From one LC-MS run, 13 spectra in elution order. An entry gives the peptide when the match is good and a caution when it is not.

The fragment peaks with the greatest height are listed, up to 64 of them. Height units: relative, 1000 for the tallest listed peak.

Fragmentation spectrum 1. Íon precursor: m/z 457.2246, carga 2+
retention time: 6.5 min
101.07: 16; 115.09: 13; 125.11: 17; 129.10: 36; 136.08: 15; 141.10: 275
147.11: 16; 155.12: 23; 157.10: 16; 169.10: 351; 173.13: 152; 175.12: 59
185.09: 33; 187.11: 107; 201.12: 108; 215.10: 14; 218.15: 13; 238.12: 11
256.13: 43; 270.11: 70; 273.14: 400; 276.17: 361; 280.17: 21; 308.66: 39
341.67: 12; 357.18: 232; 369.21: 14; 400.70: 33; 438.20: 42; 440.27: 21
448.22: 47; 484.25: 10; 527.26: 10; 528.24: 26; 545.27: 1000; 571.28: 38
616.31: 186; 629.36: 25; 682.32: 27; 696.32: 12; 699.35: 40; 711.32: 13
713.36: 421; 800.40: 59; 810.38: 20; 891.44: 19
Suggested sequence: no reliable match
Several fragments fit a peptide of similar m/z: LSPAPGDTR (2+, m/z 457.24): y1 (175.12), b2 (201.12), y2 (276.17), b4 (369.21), y4 (448.22), y5 (545.27), y6 (616.31), y7 (713.36)

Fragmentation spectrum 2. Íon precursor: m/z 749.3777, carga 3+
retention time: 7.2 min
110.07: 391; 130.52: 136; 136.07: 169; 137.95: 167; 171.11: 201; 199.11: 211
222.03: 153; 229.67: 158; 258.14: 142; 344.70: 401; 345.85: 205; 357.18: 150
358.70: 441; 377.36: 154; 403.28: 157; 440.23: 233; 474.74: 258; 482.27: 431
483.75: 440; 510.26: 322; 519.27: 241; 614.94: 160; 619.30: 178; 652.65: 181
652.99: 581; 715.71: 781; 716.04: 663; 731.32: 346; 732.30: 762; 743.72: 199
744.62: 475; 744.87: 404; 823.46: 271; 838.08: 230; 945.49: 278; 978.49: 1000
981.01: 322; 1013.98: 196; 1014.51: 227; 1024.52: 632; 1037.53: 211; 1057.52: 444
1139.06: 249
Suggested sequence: unidentified

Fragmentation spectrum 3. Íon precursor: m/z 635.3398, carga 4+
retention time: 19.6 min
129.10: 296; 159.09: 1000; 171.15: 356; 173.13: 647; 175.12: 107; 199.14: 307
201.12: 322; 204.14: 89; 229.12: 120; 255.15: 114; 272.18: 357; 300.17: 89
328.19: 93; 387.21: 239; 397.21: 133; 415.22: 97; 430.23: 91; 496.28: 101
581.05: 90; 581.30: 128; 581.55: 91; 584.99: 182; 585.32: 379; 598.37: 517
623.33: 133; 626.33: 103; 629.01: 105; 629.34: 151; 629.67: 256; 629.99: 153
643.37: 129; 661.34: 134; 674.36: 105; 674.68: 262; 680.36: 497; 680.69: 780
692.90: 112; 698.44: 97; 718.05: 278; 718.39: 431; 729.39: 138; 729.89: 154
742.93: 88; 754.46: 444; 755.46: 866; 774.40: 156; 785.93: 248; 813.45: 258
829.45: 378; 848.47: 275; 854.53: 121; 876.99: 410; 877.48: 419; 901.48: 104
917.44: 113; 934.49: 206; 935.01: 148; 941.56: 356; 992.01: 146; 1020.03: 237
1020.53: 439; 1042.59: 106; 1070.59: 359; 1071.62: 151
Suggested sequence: SLWLGNDGPDVVDKTKGPKTPEGK (near certain, 99%)
Interpreted peaks: imm(W) (159.09), y20^3 iso1 (680.69), a2 (173.13), y20^3 (680.36), y20^2 iso1 (1020.53), y21^3 iso1 (718.39), y17^2 (876.99), y17^3 iso1 (585.32), y9 (941.56), b2 (201.12), y1-H2O (129.10), y21^3 (718.05), y16^2 (848.47), y8 (813.45), b3 (387.21), y20^2 (1020.03), y18^2 (934.49), y17^3 (584.99), y19^3 (661.34), y18^3 (623.33), y12^2 (643.37), y13^2 (692.90), y10 (1042.59), y4 (430.23), y2 (204.14)
Probably mixed in: VVESVGVPVQVR (2+, m/z 634.38): y1 (175.12), b2 (199.14), b3 (328.19), b4 (415.22), y5 (598.37), y7 (754.46)

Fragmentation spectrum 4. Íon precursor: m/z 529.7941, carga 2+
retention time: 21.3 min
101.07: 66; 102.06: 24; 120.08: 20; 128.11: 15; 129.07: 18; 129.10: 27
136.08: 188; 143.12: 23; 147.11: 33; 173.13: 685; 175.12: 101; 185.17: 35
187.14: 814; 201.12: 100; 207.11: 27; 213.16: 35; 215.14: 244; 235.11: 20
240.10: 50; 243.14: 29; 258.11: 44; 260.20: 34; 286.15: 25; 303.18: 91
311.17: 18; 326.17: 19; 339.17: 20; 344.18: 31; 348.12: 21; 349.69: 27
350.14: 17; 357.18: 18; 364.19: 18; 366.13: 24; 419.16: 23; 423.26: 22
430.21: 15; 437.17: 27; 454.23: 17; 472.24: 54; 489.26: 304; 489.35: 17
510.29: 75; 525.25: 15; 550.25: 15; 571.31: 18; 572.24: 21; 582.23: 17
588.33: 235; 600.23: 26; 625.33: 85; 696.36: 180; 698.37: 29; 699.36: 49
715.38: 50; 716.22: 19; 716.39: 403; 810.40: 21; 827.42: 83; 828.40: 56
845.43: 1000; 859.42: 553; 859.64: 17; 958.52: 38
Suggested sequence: LVMPPMATAK (very likely, 90%)
Interpreted peaks: y2-NH3 (201.12), y8-H2O (828.40), y7 (715.38), b2 (213.16), a2 (185.17), y1 (147.11), y1-H2O (129.10)
Probably mixed in: TLEQVWQR (2+, m/z 530.29): y1 (175.12), b2 (215.14), y2 (303.18), b3 (344.18), b4 (472.24), y3 (489.26), b5 (571.31), y4 (588.33), y5 (716.39), y6 (845.43)

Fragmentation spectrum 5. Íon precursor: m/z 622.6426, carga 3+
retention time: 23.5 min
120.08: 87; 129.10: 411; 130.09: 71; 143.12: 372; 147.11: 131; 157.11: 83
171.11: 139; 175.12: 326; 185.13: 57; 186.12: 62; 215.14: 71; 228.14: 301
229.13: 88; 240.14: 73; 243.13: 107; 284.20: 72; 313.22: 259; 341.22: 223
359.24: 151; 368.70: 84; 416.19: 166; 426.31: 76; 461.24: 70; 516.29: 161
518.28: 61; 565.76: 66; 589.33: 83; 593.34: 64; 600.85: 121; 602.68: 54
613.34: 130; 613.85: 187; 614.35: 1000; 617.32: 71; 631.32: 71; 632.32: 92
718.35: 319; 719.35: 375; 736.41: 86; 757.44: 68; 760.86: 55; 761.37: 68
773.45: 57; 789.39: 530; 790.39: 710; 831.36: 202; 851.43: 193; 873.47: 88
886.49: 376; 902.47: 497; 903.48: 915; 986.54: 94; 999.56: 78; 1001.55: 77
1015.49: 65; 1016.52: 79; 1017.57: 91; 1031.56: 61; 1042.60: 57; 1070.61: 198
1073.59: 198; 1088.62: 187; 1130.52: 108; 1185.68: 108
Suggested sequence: none found
Several fragments fit a peptide of similar m/z: RALMTALEIAR (2+, m/z 622.86): y1 (175.12), y3 (359.24), b7 (757.44), y7 (773.45), b8 (886.49), b9 (999.56), y9 (1017.57), b10 (1070.61), y10 (1088.62)

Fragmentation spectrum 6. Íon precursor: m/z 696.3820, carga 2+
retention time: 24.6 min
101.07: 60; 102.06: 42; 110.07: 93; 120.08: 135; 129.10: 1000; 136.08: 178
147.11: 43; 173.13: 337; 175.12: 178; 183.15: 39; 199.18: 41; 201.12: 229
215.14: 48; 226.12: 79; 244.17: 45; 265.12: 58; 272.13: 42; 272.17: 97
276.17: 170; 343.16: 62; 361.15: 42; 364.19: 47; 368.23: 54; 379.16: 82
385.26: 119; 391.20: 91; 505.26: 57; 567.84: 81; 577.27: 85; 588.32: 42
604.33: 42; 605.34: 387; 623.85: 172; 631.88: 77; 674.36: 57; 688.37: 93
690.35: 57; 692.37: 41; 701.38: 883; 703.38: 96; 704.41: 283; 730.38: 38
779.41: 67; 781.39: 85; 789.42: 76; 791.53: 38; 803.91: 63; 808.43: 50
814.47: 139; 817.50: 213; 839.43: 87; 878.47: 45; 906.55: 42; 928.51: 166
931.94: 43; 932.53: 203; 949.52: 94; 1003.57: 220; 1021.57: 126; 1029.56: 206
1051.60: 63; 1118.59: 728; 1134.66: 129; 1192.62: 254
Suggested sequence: unidentified

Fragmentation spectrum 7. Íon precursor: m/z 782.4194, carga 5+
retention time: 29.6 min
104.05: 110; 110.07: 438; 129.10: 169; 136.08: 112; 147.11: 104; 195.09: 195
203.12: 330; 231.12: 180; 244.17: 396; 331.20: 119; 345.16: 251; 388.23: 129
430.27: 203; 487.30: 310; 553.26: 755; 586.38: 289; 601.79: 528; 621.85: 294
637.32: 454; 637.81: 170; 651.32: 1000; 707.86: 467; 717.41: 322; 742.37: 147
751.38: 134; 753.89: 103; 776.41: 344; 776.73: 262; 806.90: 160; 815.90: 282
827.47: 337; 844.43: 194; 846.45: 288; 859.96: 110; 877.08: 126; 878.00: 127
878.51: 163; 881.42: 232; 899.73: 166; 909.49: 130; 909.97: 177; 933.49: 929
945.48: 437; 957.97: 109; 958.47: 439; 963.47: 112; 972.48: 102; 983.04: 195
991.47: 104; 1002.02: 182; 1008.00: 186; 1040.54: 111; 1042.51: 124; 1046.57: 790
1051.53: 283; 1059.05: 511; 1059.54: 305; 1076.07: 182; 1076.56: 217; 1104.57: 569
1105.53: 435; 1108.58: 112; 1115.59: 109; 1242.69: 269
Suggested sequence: YGYGLDKIKEENYPATTPITPTVLKADQATLNNIR (toss-up, 60%)
Interpreted peaks: y15^2 (827.47), y16^2 iso1 (878.51), y16^2 (878.00), imm(Y) (136.08), b17-H2O^2 (963.47), y10 (1115.59), b17^2 (972.48)
Probably mixed in: MVNIAMHGHNPVLSEMVVAAAR (3+, m/z 783.07): b2 (231.12), b3 (345.16), y4 (388.23), y5 (487.30), y7 (717.41), y8 (846.45), y9 (933.49), y10 (1046.57), y12 (1242.69)

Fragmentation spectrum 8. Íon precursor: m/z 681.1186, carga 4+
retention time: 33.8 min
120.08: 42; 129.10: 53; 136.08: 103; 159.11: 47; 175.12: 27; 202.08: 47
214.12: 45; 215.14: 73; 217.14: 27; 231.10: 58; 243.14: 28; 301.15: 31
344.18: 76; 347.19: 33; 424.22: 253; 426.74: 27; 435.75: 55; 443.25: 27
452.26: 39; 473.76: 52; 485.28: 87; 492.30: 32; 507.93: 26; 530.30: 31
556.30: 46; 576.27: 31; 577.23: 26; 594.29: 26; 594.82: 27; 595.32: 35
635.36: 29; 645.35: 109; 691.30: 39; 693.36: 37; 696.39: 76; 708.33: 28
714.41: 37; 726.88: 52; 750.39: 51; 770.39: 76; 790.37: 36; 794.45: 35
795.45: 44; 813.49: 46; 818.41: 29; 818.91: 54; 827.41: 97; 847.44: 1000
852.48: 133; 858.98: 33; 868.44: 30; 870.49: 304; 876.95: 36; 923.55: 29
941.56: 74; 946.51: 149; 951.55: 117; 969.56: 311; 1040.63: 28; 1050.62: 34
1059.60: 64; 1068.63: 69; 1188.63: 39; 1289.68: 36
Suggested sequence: EIARPFVGVVNSYTELVPGHMHLR (near certain, 99%)
Interpreted peaks: y7 (847.44), b9 (969.56), b8 (870.49), y7^2 (424.22), y8 (946.51), b8-H2O (852.48), b9-H2O (951.55), y11^2 (645.35), imm(Y) (136.08), y14^2 (827.41), b9^2 (485.28), b6-H2O (696.39), y13^2 (770.39), internal TEL (344.18), a9 (941.56), a2 (215.14), b10 (1068.63), y9 (1059.60), internal TE (231.10), b8^2 (435.75), y14-NH3^2 (818.91), y8^2 (473.76), y12^2 (726.88), y6 (750.39), internal NS (202.08), y4 (556.30), internal VN (214.12), b7-H2O (795.45), imm(F) (120.08), y10 (1188.63), b4-H2O (452.26), y5 (693.36), y11 (1289.68), y15^2 (876.95), y10^2 iso1 (595.32), b10-H2O (1050.62), y5^2 (347.19), y9^2 (530.30), internal VNS (301.15), y15-NH3^2 (868.44), b12^2 (635.36), y14-H2O^2 (818.41), a10 (1040.63), b2 (243.14), y10^2 (594.82), y1 (175.12), internal TELV (443.25), b8-H2O^2 (426.74)

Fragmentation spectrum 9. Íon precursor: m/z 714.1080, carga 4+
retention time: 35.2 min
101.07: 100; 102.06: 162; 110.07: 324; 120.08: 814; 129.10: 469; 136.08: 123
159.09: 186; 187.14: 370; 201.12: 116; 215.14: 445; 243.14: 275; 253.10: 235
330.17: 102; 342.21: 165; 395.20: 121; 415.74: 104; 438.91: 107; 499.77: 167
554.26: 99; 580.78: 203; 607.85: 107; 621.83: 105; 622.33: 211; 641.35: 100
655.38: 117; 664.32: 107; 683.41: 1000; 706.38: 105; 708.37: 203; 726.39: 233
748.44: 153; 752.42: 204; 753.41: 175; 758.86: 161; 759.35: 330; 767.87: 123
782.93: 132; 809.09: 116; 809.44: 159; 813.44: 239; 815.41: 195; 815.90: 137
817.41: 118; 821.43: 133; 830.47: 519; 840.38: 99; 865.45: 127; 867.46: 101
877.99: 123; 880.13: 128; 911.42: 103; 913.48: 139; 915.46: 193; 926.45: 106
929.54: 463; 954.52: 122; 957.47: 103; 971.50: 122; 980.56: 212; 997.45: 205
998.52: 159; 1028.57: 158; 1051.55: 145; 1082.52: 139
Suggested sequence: IEESDM(+15.99)YLRPDPDTFVVFPWRPK (toss-up, 60%)
Interpreted peaks: y5 (683.41), imm(F) (120.08), y6 (830.47), y1-H2O (129.10), y7 (929.54), a2 (215.14), b2 (243.14), imm(W) (159.09), y5^2 (342.21), imm(E) (102.06), imm(Y) (136.08), y6^2 (415.74)

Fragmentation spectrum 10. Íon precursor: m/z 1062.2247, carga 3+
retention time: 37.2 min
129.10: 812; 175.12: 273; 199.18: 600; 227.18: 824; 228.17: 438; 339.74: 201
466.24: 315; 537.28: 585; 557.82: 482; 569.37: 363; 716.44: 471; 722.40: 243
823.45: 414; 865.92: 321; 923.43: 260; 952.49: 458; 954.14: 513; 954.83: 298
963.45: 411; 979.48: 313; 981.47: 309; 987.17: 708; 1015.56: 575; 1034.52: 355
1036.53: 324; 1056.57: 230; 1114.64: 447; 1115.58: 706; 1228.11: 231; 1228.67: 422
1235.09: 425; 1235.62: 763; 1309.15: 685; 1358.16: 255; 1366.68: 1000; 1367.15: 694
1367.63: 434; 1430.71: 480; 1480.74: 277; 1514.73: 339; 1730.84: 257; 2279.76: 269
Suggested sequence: LIVKDFPAMVIIDSEGNNLYETGKAQYR (very likely, 90%)
Interpreted peaks: b2 (227.18), a2 (199.18), y4 (537.28), b9 (1015.56), b10^2 (557.82), b6 (716.44), y8 (952.49), b10 (1114.64), y22^2 (1235.09), y7 (823.45), b5 (569.37), y3 (466.24), y17^2 (979.48), y1 (175.12), y6 (722.40)

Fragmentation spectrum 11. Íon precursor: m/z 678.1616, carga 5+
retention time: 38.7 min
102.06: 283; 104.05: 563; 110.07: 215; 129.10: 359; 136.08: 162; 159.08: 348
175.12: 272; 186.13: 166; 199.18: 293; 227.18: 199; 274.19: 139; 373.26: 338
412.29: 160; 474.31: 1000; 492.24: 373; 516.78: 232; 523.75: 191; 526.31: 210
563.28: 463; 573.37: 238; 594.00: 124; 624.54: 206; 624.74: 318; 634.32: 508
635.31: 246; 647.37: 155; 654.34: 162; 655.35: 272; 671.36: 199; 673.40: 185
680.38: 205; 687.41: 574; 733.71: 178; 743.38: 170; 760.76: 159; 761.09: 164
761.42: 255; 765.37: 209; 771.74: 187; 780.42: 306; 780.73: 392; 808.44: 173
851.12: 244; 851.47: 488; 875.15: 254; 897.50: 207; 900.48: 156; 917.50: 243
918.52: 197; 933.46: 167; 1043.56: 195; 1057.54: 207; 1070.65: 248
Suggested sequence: ILNMHGHENPYLLHKELGELMTENVTVVR (very likely, 90%)
Interpreted peaks: y4 (474.31), y6 (687.41), imm(M) (104.05), y3 (373.26), b20^3 (780.42), a2 (199.18), imm(E) (102.06), y1 (175.12), y8 (917.50), y5 (573.37), imm(H) (110.07), b2 (227.18), b9^2 (523.75), imm(Y) (136.08), y8-NH3 (900.48), y2 (274.19)

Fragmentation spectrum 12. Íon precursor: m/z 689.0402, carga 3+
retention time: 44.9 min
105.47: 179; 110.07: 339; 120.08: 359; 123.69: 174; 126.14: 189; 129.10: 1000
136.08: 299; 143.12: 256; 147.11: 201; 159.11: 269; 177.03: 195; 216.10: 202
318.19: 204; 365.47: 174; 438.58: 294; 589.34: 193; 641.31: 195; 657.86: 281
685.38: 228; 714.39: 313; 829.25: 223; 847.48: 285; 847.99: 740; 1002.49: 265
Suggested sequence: unidentified

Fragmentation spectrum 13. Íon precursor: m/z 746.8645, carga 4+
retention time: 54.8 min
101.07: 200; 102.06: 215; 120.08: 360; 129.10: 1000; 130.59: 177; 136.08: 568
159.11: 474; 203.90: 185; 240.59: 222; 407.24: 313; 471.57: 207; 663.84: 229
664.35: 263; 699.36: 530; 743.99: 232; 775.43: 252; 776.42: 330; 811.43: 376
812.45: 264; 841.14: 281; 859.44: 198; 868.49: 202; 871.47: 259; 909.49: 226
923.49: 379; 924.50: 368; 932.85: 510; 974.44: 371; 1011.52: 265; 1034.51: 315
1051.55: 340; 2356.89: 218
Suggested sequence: none found

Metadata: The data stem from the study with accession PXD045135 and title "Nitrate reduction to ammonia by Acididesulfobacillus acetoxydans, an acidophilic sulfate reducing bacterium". Species of origin: Acididesulfobacillus acetoxydans. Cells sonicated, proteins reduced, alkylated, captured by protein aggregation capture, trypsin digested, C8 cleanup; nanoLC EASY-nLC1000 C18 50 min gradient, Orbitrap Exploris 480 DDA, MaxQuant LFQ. Conditions of this sample: strain: DSM 29876; material: cells; medium: anoxic basal medium with glycerol and yeast extract; time: mid-exponential phase; treatment: nitrate as electron acceptor (20 mM nitrate). Protease used: trypsin. Setup: Orbitrap Exploris 480, HCD.